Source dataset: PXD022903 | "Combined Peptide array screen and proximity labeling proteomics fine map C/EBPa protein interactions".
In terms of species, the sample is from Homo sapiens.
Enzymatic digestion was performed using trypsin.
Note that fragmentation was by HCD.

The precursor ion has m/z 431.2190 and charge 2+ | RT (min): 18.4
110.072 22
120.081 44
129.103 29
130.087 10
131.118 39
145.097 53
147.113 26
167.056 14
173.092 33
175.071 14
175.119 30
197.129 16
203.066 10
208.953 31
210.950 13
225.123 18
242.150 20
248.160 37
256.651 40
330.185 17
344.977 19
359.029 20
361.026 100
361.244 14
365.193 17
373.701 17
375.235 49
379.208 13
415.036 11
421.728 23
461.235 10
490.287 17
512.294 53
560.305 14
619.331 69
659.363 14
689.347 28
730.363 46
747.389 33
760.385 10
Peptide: TAEVENAK (0.99)
Mass error: -0.6 ppm
Bond coverage: 5 of 7
Observed mass: 860.423 Da
Specificity: one end was not made by the enzyme
Fragment assignments:
mz,ion
147.11,y1 +K
461.24,y4 +ENA
560.31,y5 +V
689.35,y6 +E
760.39,y7 +A
173.09,b2 +TA
129.10,y1-H2O
130.09,y1-NH3
145.10,a2